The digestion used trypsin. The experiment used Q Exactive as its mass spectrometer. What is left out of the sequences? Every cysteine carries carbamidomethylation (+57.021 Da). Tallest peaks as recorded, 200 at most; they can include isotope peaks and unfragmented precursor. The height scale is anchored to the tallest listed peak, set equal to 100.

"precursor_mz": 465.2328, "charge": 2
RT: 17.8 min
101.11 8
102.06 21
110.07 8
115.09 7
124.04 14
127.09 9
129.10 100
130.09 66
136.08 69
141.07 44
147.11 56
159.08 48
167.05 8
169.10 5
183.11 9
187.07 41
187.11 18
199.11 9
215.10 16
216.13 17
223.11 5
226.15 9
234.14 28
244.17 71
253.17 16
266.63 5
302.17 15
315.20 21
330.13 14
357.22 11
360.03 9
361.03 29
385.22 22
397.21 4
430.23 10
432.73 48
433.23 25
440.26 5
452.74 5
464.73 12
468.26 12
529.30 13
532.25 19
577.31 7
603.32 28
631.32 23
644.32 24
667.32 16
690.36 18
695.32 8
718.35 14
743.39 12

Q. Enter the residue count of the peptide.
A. Peptide length = 9 residues.

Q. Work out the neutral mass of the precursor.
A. First m/z − 1.00728, then × 2: 928.451 Da.

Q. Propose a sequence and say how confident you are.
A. GEVDVDAPK
Match probability: 0.99
Alternatives: none found

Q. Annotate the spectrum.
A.
m/z 147.11: y1 +K
m/z 244.17: y2 +P
m/z 315.20: y3 +A
m/z 430.23: y4 +D
m/z 529.30: y5 +V
m/z 644.32: y6 +D
m/z 743.39: y7 +V
m/z 187.07: b2 +GE
m/z 129.10: y1-18
m/z 130.09: y1-17
m/z 226.15: y2-18
m/z 159.08: a2
m/z 330.13: internal-DVD
m/z 101.11: immonium K
m/z 102.06: immonium E

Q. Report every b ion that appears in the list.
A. b2.